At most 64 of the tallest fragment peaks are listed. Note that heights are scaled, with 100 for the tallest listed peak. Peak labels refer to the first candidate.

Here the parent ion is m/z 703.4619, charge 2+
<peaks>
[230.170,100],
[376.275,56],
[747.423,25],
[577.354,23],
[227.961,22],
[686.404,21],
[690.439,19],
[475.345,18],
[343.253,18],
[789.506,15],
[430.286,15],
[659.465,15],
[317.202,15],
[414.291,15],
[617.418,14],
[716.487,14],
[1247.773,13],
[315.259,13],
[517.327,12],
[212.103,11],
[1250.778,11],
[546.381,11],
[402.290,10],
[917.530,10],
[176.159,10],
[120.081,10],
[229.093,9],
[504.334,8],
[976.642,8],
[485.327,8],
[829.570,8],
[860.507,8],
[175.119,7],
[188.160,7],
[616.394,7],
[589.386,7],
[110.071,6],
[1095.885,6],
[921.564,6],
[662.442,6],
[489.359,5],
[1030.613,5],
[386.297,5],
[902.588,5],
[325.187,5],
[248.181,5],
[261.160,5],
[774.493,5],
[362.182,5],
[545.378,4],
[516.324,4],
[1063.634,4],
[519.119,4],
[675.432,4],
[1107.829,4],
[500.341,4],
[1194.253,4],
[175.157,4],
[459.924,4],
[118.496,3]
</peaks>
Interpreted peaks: 230.170 (intact tag), 376.275 (y1), 577.354 (b3), 690.439 (b4), 789.506 (b5), 430.286 (b2), 317.202 (b1), 617.418 (y3), 716.487 (y4), 402.290 (a2), 120.081 (imm. F), 504.334 (y2), 976.642 (y6), 829.570 (y5), 662.442 (a4), 902.588 (b6)
Peptide candidates:
  [+229.1629]-SIFIVLQK[+229.1629] 99%
PTMs: a TMT 6/10/11-plex tag on the N-terminus and a TMT 6/10/11-plex tag on K8
Calculated monoisotopic mass: 1404.9110 Da
Precursor error: -1.3 ppm
Explained intensity: 46%
Organism: Drosophila melanogaster

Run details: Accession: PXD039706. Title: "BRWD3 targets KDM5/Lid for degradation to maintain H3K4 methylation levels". The specimen is from Drosophila melanogaster. Sample conditions: material: embryos; time: 18-24 h after egg laying; extract: anti-HA immunoprecipitation; mixed conditions: BRWD3-HA IP and Oregon-R control IP, 3 replicates each. The proteins underwent trypsin digestion. Acquired on Orbitrap Fusion with HCD.